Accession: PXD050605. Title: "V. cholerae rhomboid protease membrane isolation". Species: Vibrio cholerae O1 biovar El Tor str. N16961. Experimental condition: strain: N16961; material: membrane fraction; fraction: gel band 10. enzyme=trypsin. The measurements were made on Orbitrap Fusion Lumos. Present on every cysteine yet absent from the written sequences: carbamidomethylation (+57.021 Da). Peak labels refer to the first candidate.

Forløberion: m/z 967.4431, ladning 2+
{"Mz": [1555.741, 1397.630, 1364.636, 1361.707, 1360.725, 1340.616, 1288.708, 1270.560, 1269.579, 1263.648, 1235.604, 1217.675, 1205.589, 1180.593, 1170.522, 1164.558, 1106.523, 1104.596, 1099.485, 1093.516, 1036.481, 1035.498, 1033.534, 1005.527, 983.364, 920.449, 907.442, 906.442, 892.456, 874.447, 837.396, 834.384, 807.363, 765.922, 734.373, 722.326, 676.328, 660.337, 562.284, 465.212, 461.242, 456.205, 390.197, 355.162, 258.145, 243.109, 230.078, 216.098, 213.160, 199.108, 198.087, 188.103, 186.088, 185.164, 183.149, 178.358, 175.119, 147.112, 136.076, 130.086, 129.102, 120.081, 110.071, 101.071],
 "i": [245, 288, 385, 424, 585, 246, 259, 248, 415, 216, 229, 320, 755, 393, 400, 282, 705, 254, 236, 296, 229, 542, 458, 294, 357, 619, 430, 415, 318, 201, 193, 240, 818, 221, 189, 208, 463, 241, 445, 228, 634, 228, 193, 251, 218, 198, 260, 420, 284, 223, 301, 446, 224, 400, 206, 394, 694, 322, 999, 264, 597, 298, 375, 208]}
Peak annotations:
- y1 +K, 147.112
- y4 +GQE, 461.242
- y5 +T, 562.284
- y6 +N, 676.328
- y7 +M, 807.363
- y8 +L, 920.449
- y9 +L, 1033.534
- y10 +F, 1180.593
- y11 +C, 1340.616
- y12 +G, 1397.630
- y14 +GT, 1555.741
- b2 +NT, 216.098
- y1-H2O, 129.102
- y1-NH3, 130.086
- y2-H2O, 258.145
- b2-H2O, 198.087
- a2, 188.103
- imm Q, 101.071
- imm F, 120.081
- imm Y, 136.076
Peptide candidates:
1) NTYGTGCFLLMNTGQEK	very high, 99%
Share of listed intensity explained: 38%
Bond coverage: 12 of 16
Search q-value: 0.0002
Protein match: Glycerol kinase (glpK, Q9KLJ9)
Residues: 264-280
Organism: Vibrio cholerae
Neutral mass: 1932.872 Da